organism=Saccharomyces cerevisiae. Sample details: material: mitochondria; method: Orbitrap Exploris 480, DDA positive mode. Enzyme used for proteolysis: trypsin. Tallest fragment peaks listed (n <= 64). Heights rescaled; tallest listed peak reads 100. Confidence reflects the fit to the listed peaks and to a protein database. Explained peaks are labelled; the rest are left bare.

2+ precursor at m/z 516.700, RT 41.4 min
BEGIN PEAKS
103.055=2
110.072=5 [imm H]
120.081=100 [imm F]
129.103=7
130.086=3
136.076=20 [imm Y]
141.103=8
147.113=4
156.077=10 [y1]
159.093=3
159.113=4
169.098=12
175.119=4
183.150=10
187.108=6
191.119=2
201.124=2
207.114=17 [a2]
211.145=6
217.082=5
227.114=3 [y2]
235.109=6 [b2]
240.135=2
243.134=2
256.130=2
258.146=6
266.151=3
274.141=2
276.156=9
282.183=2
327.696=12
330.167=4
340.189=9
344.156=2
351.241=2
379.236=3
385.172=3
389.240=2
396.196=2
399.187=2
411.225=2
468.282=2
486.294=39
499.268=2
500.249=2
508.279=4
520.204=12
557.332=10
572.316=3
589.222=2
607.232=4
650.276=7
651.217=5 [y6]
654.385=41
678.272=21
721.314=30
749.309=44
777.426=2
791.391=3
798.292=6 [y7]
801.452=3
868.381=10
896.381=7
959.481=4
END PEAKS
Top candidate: AYFSC(mmts)TSAH (prob. 0.25)
Observed mass: 1031.385 Da